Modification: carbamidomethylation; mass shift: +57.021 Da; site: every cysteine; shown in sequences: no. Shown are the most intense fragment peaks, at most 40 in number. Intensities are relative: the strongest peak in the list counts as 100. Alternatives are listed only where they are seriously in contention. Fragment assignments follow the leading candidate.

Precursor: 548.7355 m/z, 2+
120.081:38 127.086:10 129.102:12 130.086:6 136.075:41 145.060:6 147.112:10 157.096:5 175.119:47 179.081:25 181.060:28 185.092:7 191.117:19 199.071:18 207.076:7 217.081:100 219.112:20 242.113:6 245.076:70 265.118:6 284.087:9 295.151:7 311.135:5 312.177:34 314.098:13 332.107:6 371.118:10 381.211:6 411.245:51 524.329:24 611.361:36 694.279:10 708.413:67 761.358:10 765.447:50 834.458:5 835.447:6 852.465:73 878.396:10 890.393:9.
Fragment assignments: y1+ (147.112), y3+ (381.211), y6+ (761.358), y7+ (890.393), b1+ (207.076), y1-H2O+ (129.102), y1-NH3+ (130.086), a1+ (179.081), immonium F (120.081), immonium Y (136.075)
Top candidate: (+43.01)-YENEHSFK
Match confidence: 0.35
Measured neutral mass: 1095.456 Da

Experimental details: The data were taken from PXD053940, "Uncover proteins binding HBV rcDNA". This one is from Homo sapiens. Protein cleavage by trypsin. The instrument in this experiment was Orbitrap Exploris 480; ions were fragmented by HCD.